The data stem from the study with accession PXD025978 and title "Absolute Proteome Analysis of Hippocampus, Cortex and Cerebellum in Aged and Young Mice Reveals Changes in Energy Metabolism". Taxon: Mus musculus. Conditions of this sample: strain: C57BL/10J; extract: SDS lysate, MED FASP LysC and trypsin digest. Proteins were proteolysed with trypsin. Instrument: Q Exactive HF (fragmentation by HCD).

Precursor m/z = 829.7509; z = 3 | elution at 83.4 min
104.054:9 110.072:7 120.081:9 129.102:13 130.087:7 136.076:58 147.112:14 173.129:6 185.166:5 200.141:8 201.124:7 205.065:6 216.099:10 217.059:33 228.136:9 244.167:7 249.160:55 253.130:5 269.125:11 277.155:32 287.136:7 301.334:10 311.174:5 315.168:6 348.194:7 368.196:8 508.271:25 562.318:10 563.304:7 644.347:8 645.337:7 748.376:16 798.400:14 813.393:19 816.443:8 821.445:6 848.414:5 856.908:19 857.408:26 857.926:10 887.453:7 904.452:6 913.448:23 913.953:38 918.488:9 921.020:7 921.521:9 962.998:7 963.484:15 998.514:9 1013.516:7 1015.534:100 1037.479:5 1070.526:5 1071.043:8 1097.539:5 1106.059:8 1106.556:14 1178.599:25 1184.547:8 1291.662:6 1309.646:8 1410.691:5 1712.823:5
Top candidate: LYANTVLSGGTTMYPGIADRMQK (prob. 50%); else LYANTVLSGGTTMYPGLADRMQK (prob. 50%)
Neutral mass: 2486.231 Da
Peak labels, taking the likeliest candidate: 1015.534: y9+; 136.076: immonium Y; 249.160: a2+; 913.953: y17++ isotope; 277.155: b2+; 857.408: y16++ isotope; 1178.599: b12+; 508.271: y9++; 913.448: y17++; 813.393: y15++; 856.908: y16++; 748.376: y6+; 147.112: y1+; 1106.556: y21++ isotope; 129.102: y1-H2O+; 269.125: internal-ANT-H2O; 562.318: y4+; 216.099: internal-NT; 104.054: immonium M; 998.514: y9-NH3+; 918.488: y8+; 1106.059: y21++; 644.347: b6-H2O+; 1309.646: b13+; 348.194: b3+; 130.087: y1-NH3+; 962.998: y18++; 1013.516: y19++; 287.136: internal-ANT; 201.124: internal-TV; 645.337: b6-NH3+; 315.168: internal-NTV; 904.452: y17-H2O++; 173.129: internal-TV-CO; 1712.823: y16+; 1097.539: y21-NH3++; 1410.691: y12+; 1070.526: y20++